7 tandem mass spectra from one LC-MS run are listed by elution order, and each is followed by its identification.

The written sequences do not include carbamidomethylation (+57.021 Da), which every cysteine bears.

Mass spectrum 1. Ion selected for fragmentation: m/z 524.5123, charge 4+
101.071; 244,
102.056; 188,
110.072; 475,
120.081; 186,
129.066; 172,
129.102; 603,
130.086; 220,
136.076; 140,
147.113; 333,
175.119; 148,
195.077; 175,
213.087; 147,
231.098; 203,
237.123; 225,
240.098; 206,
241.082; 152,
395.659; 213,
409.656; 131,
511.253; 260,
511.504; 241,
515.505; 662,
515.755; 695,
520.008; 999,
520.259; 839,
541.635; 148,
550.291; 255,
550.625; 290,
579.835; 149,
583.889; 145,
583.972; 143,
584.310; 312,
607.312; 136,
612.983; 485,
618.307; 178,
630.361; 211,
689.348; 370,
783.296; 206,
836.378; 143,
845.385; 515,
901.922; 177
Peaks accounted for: 147.113 y1, 579.835 y10^2, 630.361 y11^2, 550.291 y14^3, 583.972 y15^3, 612.983 y16^3, 129.102 y1-H2O, 130.086 y1-NH3, 241.082 b2-H2O, 409.656 b7-H2O^2, 845.385 b15-H2O^2, 901.922 b16-H2O^2, 102.056 a1, 231.098 a2, 520.008 precursor-H2O^4, 520.259 precursor-NH3^4, 101.071 imm. Q, 110.072 imm. H, 120.081 imm. F, 550.625 y14^3 isotope
Best match: EESTHDHTIERPAFGIQK (fairly confident)
Precursor error: +3.4 ppm | Share of listed intensity explained: 58%

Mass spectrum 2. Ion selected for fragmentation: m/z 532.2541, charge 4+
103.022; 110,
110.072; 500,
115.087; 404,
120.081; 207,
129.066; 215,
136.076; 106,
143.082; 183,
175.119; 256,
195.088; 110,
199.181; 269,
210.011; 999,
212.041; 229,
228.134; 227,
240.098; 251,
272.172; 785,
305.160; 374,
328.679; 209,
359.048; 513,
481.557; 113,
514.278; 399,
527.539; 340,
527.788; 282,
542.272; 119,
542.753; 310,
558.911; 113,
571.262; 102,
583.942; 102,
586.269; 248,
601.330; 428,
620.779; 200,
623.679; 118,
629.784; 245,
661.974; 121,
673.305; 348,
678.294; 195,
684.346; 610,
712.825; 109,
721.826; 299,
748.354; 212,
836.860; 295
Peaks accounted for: 175.119 y1, 272.172 y2, 601.330 y5, 542.753 y10^2, 586.269 y11^2, 629.784 y12^2, 673.305 y13^2, 721.826 y14^2, 481.557 y14^3, 583.942 y17^3, 661.974 y19^3, 143.082 b2, 571.262 b6, 684.346 b7, 620.779 y12-H2O^2, 712.825 y14-H2O^2, 115.087 a2, 195.088 internal HG, 110.072 imm. H, 120.081 imm. F
Best match: AASFHGLPSSSGSDSHSLEPR (confident)
Precursor error: +2.3 ppm | Share of listed intensity explained: 50%

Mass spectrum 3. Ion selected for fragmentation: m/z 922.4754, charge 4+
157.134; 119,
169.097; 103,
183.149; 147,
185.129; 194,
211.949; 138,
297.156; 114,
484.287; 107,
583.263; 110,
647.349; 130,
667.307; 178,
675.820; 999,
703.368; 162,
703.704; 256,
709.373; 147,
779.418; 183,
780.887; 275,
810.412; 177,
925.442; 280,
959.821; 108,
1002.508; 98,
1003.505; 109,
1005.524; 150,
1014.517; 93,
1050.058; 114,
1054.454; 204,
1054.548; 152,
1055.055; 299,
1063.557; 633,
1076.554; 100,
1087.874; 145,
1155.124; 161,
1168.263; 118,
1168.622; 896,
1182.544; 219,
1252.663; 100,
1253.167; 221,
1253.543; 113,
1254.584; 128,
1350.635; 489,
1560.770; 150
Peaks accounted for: 484.287 y4, 647.349 y5, 810.412 y6, 925.442 y7, 1182.544 y9, 1350.635 y11, 675.820 y11^2, 1560.770 y13, 780.887 y13^2, 185.129 b2, 1063.557 b18^2, 709.373 b18^3, 1168.622 b20^2, 779.418 b20^3, 1252.663 b22^2, 583.263 y9-NH3^2, 667.307 y11-NH3^2, 1054.548 b18-H2O^2, 157.134 a2, 169.097 internal PA, 297.156 internal PAQ, 1055.055 b18-H2O^2 isotope, 1253.167 b22^2 isotope
Best match: LALEQQQWLHAHHPLHSVPLPAQEDYYSHLK at M+1 (fairly confident)
Share of listed intensity explained: 73%

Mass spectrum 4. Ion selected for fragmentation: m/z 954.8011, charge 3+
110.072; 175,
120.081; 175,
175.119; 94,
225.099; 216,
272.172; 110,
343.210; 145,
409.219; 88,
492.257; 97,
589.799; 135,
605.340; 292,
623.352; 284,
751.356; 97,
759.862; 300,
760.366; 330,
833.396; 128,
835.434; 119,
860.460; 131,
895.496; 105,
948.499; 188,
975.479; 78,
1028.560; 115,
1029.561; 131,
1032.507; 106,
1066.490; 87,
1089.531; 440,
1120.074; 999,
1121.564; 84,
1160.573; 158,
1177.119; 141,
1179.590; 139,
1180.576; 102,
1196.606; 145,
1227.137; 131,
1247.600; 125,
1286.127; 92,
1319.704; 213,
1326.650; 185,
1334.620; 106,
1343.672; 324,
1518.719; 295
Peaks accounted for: 175.119 y1, 272.172 y2, 343.210 y3, 860.460 y7, 975.479 y8, 1032.507 y9, 1089.531 y10, 1160.573 y11, 1247.600 y12, 1334.620 y13, 1518.719 y15, 759.862 y15^2, 833.396 y16^2, 1196.606 b11, 1343.672 b12, 751.356 y15-NH3^2, 1066.490 b10-NH3, 1179.590 b11-NH3, 589.799 b11-H2O^2, 1326.650 b12-NH3, 110.072 imm. H, 120.081 imm. F, 760.366 y15^2 isotope
Best match: QYALSGHPTQIFPSSSAGGDFQLEAPR at M+1 (fairly confident)
Share of listed intensity explained: 54%

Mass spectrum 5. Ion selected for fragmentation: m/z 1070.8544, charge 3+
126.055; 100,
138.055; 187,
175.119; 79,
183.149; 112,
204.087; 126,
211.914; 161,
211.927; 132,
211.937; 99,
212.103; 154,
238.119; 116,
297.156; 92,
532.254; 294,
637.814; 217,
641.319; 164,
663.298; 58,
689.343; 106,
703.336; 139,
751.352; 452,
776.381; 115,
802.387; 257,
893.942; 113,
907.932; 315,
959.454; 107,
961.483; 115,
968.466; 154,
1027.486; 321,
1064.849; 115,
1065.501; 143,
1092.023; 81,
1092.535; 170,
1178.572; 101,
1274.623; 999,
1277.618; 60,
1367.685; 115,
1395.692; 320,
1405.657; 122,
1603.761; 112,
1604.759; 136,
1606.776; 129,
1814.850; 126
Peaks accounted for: 175.119 y1, 532.254 y4, 663.298 y5, 776.381 y6, 1274.623 y12, 637.814 y12^2, 1405.657 y13, 703.336 y13^2, 1603.761 y15, 802.387 y15^2, 1814.850 y17, 907.932 y17^2, 1092.023 y21^2, 641.319 b5, 1027.486 b9, 1395.692 b13, 1606.776 b15, 968.466 b18^2, 689.343 b13-H2O^2, 893.942 b17-H2O^2, 959.454 b18-H2O^2, 1367.685 a13, 1064.849 precursor-NH3^3, 212.103 internal PN, 1604.759 y15 isotope
Best match: QRQPMPASMPGTLPNPTMPGSSAVLMPMER at M+1 (fairly confident)
Share of listed intensity explained: 69%

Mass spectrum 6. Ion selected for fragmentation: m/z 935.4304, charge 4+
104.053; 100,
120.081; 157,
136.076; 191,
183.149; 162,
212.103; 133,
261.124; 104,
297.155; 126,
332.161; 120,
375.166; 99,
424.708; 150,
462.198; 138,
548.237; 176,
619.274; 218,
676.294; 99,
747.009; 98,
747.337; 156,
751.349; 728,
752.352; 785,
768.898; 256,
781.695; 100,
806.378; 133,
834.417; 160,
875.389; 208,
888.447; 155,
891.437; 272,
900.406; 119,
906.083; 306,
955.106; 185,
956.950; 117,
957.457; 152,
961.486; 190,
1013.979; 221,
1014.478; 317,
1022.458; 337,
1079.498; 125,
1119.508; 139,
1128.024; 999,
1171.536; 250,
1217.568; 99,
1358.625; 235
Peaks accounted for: 888.447 y8, 768.898 y15^2, 834.417 y16^2, 891.437 y17^2, 956.950 y18^2, 1013.979 y19^2, 1079.498 y20^2, 1128.024 y21^2, 752.352 y21^3, 1171.536 y22^2, 1358.625 y25^2, 906.083 y25^3, 955.106 y26^3, 548.237 b5, 619.274 b6, 676.294 b7, 747.337 b8, 875.389 b9, 1022.458 b10, 1119.508 b11, 212.103 internal PN, 261.124 internal PY, 332.161 internal PYA, 375.166 internal PNY, 462.198 internal PNYS, 104.053 imm. M, 120.081 imm. F, 136.076 imm. Y, 957.457 y18^2 isotope, 1014.478 y19^2 isotope
Best match: TDPYAAGAQFPNYSPMNMNMGVNVAAHHGPGAFFR at M+1 (fairly confident)
Share of listed intensity explained: 78%

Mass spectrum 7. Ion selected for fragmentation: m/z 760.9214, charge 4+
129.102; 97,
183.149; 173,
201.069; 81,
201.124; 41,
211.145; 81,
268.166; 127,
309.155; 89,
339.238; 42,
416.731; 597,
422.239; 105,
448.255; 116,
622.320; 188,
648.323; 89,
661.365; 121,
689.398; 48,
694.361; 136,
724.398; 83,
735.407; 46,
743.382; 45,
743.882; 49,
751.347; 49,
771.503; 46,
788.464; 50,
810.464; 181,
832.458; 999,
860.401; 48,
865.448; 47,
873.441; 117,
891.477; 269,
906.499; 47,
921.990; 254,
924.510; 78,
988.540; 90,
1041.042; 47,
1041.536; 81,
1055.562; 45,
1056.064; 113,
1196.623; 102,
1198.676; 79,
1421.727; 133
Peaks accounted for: 448.255 y4, 622.320 y6, 735.407 y7, 832.458 y8, 416.731 y8^2, 988.540 y10, 1198.676 y12, 810.464 y16^2, 724.398 b7, 924.510 b9, 1196.623 b12, 1421.727 b14, 865.448 b17^2, 921.990 b18^2, 1055.562 b21^2, 129.102 y1-H2O, 906.499 b9-H2O, 183.149 internal LP-CO, 201.124 internal LS, 211.145 internal LP, 268.166 internal PLG, 309.155 internal PPN, 422.239 internal PPNL
Best match: TSTAHLLSLSQGPQPPNLPLGVPISSPGFK (fairly confident)
Precursor error: +5.6 ppm | Share of listed intensity explained: 73%

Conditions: This one is from Homo sapiens. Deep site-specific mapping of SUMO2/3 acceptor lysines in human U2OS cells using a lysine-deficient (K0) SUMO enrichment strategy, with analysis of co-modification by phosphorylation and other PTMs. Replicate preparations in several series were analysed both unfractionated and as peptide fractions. Sample details: strain: U2OS; material: cells; method: Q Exactive HF. Digestion was done with trypsin. Fragmentation mode: HCD.